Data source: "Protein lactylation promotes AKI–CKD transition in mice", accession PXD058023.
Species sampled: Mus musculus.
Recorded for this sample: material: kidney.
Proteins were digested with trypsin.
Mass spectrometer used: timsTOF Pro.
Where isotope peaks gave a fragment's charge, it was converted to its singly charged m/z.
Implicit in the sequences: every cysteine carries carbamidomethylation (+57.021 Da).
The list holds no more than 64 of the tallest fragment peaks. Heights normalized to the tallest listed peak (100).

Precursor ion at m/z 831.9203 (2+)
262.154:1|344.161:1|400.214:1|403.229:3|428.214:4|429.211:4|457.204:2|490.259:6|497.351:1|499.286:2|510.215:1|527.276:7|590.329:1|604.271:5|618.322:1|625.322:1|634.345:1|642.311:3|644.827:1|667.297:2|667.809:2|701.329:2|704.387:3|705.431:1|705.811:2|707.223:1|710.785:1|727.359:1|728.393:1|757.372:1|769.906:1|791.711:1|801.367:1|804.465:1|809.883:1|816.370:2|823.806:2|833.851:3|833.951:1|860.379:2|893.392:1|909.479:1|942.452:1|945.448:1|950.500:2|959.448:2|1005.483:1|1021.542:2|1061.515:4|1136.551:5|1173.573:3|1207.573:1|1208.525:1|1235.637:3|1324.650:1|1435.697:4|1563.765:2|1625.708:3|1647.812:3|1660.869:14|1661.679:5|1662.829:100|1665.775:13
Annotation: [(403.229, "y3 +VER"), (490.259, "y4 +S"), (704.387, "y5 +K(hib)"), (950.500, "y7 +M(ox)V"), (1021.542, "y8 +A"), (1136.551, "y9 +D"), (1235.637, "y10 +V"), (618.322, "y10(2+)"), (1435.697, "y12 +EA"), (1563.765, "y13 +Q"), (428.214, "b4"), (527.276, "b5 +V"), (642.311, "b6 +D"), (860.379, "b8 +AM(ox)"), (959.448, "b9 +V"), (1173.573, "b10 +K(hib)"), (644.827, "y11-H2O(2+)"), (499.286, "a5"), (1662.829, "parent")]
Best match: VQEAVDAM(ox)VK(hib)SVER, probable
Modified residues: oxidation on M8 and hydroxyisobutyrylation on K10 | Formula: C69H119N19O26S | Precursor error: -2.0 ppm | Matched intensity: 60% | Protein: Protein FAM136A (Fam136a, Q9CR98) | Protein positions: 9-22 | Taxon: Mus musculus | Precursor neutral mass: 1661.826 Da